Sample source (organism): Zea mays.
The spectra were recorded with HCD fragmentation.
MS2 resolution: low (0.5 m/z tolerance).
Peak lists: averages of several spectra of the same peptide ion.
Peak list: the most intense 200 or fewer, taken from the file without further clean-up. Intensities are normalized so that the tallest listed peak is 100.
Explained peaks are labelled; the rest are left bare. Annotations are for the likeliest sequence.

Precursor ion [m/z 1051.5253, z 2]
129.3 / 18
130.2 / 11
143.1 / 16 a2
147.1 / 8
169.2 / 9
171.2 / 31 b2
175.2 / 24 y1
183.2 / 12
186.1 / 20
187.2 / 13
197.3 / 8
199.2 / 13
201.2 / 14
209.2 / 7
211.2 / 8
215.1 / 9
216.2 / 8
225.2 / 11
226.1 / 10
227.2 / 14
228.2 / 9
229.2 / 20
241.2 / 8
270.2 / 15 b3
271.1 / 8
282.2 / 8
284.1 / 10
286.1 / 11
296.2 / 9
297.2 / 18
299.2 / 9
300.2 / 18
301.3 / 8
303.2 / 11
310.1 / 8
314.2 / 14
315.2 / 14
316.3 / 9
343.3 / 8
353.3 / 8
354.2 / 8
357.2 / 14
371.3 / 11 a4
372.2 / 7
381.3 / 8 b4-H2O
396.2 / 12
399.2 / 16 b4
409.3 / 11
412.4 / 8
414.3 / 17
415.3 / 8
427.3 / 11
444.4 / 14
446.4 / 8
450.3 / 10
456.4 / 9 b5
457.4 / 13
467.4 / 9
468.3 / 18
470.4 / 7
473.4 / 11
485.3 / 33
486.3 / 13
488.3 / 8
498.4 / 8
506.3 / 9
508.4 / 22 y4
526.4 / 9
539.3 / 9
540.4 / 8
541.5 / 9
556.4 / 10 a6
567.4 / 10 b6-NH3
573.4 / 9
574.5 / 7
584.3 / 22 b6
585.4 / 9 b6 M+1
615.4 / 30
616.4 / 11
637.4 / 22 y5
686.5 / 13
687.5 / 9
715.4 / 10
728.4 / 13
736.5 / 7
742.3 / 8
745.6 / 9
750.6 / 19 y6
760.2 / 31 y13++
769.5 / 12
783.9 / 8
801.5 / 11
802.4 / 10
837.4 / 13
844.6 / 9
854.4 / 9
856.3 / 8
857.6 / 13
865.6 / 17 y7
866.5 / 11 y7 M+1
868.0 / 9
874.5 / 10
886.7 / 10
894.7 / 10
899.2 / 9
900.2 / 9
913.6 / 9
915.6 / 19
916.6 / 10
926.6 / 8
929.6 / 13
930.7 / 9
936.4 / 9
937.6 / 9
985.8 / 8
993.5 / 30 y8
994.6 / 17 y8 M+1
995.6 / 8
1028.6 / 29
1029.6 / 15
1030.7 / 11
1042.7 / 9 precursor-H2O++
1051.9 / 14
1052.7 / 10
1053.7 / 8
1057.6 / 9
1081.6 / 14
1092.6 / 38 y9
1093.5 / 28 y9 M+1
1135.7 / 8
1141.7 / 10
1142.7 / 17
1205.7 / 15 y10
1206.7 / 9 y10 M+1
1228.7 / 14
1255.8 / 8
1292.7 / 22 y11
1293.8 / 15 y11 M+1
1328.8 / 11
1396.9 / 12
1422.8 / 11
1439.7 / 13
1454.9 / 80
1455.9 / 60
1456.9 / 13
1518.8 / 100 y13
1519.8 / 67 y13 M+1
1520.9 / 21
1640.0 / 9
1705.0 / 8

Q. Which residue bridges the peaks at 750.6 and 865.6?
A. It works out to 115.0, which fits aspartate (D) (residue mass 115.0).

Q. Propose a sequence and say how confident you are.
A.
#1 VAVEGQPESIVQDIESM[+15.9949]VR	firm

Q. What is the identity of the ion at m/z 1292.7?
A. That's y11 at m/z 1292.7, in other words the last 11 residues (SIVQDIESMVR), charge 1+.

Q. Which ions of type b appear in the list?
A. b2, b3, b4, b5 and b6.

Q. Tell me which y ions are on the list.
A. y1, y4, y5, y6, y7, y8, y9, y10, y11 and y13.